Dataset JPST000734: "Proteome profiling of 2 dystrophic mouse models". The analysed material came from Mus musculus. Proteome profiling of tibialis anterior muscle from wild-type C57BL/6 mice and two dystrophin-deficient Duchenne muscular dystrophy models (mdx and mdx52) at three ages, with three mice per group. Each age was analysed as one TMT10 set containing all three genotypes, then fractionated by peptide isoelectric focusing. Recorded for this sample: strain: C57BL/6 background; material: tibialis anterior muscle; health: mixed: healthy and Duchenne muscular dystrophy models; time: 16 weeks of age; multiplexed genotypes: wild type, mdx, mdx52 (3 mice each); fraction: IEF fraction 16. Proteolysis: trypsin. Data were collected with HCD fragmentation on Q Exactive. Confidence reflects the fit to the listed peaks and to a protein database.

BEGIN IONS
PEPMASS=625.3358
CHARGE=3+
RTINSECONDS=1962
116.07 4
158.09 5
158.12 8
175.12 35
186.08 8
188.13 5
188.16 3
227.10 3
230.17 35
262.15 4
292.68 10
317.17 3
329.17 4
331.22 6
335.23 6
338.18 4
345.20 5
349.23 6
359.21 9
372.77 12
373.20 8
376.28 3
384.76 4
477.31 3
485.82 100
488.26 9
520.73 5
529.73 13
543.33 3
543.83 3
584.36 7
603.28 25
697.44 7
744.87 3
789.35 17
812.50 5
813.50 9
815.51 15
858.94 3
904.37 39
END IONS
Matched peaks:
- y1 +R, 175.12
- y4^2+ +K[+229.1629]IV, 372.77
- y6^2+ +PE, 485.82
- y7^2+ +D, 543.33
- b1 +[+229.1629]-E, 359.21
- b2 +E, 488.26
- b3 +D, 603.28
- b5 +AD, 789.35
- b6 +D, 904.37
- y1-NH3, 158.09
- y6-NH3^2+, 477.31
- a1, 331.22
- PE internal, 227.10
- PEK[+229.1629] internal, 584.36
- PEK[+229.1629]I internal, 697.44
- intact tag, 230.17
- y7^2+ M+1, 543.83
Sequences that fit:
#1 [+229.1629]-EEDADDPEK[+229.1629]IVR, high
Mods: a TMT 6/10/11-plex tag on the N-terminus and a TMT 6/10/11-plex tag on K9
Molecular formula: C74[13C]8H134N18[15N]2O29
Monoisotopic mass: 1872.9835 Da
Precursor mass error: +1.1 ppm
Share of listed intensity explained: 70%
Bonds covered: 7 of 11
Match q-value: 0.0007
Source protein: Ryanodine receptor 1 (Ryr1, E9PZQ0)
Protein positions: 3584-3595
Precursor neutral mass: 1872.986 Da